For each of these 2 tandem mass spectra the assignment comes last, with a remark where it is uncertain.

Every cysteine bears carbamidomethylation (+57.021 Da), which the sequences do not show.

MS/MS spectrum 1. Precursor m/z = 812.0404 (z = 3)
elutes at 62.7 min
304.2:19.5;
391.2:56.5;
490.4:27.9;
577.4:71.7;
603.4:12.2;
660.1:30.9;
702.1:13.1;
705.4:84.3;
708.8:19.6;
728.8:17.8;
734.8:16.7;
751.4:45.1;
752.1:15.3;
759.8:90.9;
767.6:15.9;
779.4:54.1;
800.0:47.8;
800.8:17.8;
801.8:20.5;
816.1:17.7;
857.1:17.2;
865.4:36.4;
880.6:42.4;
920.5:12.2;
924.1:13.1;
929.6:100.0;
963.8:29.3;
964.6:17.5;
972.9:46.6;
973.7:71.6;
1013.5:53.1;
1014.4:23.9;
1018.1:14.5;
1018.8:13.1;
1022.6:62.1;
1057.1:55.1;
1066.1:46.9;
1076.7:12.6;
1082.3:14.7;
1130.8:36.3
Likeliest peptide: S[+79.9663]RES[+79.9663]ANQPSSVLSLLQSVSER 45%; or S[+79.9663]RESANQPSS[+79.9663]VLSLLQSVSER 15%; or SRES[+79.9663]ANQPSS[+79.9663]VLSLLQSVSER 10%; or S[+79.9663]RESANQPS[+79.9663]SVLSLLQSVSER 10%
Localization is not certain.
Assigned peaks (first sequence): 304.2 [y2], 391.2 [y3], 490.4 [y4], 577.4 [y5], 603.4 [b11-H3PO4++], 705.4 [y6], 708.8 [b12++], 751.4 [y14++], 759.8 [b14-H3PO4++], 779.4 [parent-H3PO4+++], 800.0 [b14-H2O++], 865.4 [b15++], 880.6 [b16-H3PO4++], 920.5 [b16-H2O++], 924.1 [b17-H3PO4++], 929.6 [b16++], 972.9 [b17++], 1018.8 [y9], 1022.6 [b18++], 1057.1 [b19-H2O++], 1066.1 [b19++], 1130.8 [b20++]

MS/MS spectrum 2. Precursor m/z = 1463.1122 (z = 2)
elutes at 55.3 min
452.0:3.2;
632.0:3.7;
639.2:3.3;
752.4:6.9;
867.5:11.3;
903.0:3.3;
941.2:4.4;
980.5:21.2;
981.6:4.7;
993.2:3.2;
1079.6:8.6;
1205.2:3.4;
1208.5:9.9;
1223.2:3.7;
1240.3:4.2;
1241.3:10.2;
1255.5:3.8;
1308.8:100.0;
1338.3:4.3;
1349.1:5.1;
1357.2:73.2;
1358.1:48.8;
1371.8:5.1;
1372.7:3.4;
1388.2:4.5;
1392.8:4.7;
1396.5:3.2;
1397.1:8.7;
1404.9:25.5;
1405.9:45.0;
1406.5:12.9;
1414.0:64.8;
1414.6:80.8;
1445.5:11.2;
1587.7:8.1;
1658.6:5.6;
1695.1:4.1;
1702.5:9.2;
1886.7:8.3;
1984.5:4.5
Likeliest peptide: NPPPQDYES[+79.9663]DDESYEVLDLTEYAR 80%; or NPPPQDY[+79.9663]ESDDESYEVLDLTEYAR 5%
Localization is not certain.
Species: Mus musculus
Assigned peaks (first sequence): 639.2 [y5], 752.4 [y6], 867.5 [y7], 941.2 [b8], 980.5 [y8], 981.6 [y8 13C], 993.2 [y16++], 1079.6 [y9], 1205.2 [b10-H2O], 1208.5 [y10], 1223.2 [b10], 1240.3 [b11-H3PO4], 1308.8 [y22-H3PO4++ or y21++], 1338.3 [b11], 1357.2 [y23-H3PO4++], 1371.8 [y11], 1372.7 [y11 13C], 1397.1 [y23-H2O++], 1405.9 [y23++], 1414.6 [parent-H3PO4++], 1587.7 [y13], 1702.5 [y14], 1886.7 [y16-H3PO4]

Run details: The biological source of the sample is Mus musculus. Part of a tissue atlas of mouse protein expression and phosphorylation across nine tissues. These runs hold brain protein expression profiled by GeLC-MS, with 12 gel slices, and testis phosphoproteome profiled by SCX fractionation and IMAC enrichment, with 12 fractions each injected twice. Tissue protein extracts separated by SDS-PAGE (65 µg), gel slices digested in-gel with trypsin; phosphopeptides enriched by SCX fractionation and IMAC; LC-MS/MS on LTQ-Velos-Orbitrap. Enzymatic digestion was performed using trypsin. MS/MS fragmentation: CID. Low-resolution MS/MS; allow 0.5 m/z on fragment masses.